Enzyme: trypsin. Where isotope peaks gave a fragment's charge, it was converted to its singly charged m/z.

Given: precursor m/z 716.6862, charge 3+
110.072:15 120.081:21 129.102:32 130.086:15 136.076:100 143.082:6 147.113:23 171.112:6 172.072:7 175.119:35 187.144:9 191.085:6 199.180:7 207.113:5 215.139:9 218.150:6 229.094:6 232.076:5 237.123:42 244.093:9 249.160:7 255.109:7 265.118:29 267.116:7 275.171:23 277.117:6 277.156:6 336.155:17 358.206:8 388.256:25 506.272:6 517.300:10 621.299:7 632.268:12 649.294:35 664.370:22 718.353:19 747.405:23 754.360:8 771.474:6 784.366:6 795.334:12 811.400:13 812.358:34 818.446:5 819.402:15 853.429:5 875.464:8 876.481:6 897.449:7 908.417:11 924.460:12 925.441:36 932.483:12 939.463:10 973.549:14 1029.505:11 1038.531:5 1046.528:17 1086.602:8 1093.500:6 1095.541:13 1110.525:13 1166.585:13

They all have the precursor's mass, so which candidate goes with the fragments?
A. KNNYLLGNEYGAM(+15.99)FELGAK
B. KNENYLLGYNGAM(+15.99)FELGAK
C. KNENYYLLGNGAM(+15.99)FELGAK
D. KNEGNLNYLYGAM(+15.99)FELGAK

C, namely KNENYYLLGNGAM(+15.99)FELGAK. Looking at matched b and y ions, we get 9 for A, 12 for B, 14 for C and 9 for D.

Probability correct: 0.99
Labelled peaks: 147.11 = y1+, 218.15 = y2+, 275.17 = y3+, 388.26 = y4+, 517.30 = y5+, 664.37 = y6+, 811.40 = y7+, 939.46 = y9+, 1110.53 = y11+, 649.29 = b5+, 812.36 = b6+, 925.44 = b7+, 1038.53 = b8+, 1095.54 = b9+, 129.10 = y1-H2O+, 130.09 = y1-NH3+, 747.41 = y7-CH4SO+, 818.45 = y8-CH4SO+, 875.46 = y9-CH4SO+, 1046.53 = y11-CH4SO+, 1093.50 = y11-NH3+, 632.27 = b5-NH3+, 795.33 = b6-NH3+, 908.42 = b7-NH3+, 621.30 = a5+, 784.37 = a6+, 897.45 = a7+, 171.11 = internal LG, 172.07 = internal GN, 229.09 = internal GNG, 244.09 = internal NE, 249.16 = internal YL-CO, 277.12 = internal FE, 277.16 = internal YL, 120.08 = Imm-F, 136.08 = Imm-Y